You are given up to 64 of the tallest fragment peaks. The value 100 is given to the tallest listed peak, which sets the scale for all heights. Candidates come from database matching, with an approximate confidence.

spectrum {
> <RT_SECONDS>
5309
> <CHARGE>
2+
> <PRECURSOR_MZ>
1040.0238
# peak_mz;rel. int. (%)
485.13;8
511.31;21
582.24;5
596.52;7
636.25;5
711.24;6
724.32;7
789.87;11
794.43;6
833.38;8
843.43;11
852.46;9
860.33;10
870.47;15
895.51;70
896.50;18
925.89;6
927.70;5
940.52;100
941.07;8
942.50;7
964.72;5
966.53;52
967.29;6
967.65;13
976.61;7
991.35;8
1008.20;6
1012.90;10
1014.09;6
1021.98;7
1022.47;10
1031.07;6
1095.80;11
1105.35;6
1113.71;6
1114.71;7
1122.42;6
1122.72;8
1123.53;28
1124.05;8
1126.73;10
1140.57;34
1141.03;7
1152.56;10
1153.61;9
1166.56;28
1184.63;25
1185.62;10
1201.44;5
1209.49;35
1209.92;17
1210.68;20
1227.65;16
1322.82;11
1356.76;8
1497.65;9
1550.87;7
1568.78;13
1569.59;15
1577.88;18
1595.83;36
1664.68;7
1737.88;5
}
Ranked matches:
1. VESVSPSALGWAPSEAPAAPR - 99%
Modified residues: none
Theoretical neutral mass: 2078.0433 Da
Matched intensity: 43%
Backbone bonds with an ion: 8 of 20
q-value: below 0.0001
Protein match: Mechanosensitive ion channel protein (AB1Y20_013528, A0AB34IHJ9)
Protein positions: 315-335
Taxon: Prymnesium parvum
Residues the ladder does not order: V1-S5, P6-A8, P13-E15, P17-R21
Peak identities: 511.31 [y5], 895.51 [y9], 966.53 [y10], 1152.56 [y11], 1209.49 [y12], 1322.82 [y13], 1577.88 [y16], 870.47 [b9], 927.70 [b10], 1113.71 [b11], 1184.63 [b12], 1497.65 [b15], 1568.78 [b16], 596.52 [y12-18(2+)], 852.46 [b9-18], 1166.56 [b12-18], 1550.87 [b16-18], 1031.07 [prec-18(2+)], 896.50 [y9 isotope], 1185.62 [b12 isotope], 1569.59 [b16 isotope]

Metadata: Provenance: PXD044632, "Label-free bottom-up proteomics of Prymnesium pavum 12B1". Sample species: Prymnesium parvum. The sample: strain: 12B1; material: lyophilized cell pellet; extract: tryptic peptides (urea/SDS lysate). Digestion of the proteins employed trypsin. Acquisition details: instrument Orbitrap Fusion, fragmentation CID. The fragment scans are low resolution (about ±0.5 m/z).